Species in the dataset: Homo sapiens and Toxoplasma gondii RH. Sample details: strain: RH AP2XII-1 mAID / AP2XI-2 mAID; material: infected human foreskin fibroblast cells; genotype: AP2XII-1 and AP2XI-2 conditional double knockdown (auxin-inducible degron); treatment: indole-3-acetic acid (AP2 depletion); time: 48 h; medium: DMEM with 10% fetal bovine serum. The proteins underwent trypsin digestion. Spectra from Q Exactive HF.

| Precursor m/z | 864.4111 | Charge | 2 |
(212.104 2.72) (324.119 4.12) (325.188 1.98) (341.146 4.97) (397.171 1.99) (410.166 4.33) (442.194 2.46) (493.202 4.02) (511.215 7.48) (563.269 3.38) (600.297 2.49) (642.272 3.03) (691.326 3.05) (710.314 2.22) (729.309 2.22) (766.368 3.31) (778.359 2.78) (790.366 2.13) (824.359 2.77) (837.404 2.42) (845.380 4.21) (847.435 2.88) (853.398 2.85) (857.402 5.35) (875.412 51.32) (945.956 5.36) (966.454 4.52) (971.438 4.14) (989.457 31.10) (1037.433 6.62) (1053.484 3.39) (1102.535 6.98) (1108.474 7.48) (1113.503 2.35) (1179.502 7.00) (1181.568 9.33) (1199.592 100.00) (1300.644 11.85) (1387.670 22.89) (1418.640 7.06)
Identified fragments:
ion	m/z
b2	212.104
b3-NH3	324.119
int(PIN)	325.188
b3	341.146
b4-H2O	410.166
int(PSQE)	442.194
b5-H2O	511.215
y5	563.269
y11++	600.297
int(PSQEAE)	642.272
y6	691.326
y7	778.359
b8	853.398
y8-H2O	857.402
y8	875.412
y9-H2O	971.438
y9	989.457
y10	1102.535
y11	1199.592
y12	1300.644
y13	1387.670
Peptide candidates:
* NPESTPINPSQEAESK | 99%
Mods: none | Chemical formula: C71H114N20O30 | Intensity explained: 77% | Bonds covered: 10 of 15 | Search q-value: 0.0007 | Protein's organism: Toxoplasma gondii | Precursor neutral mass: 1726.808 Da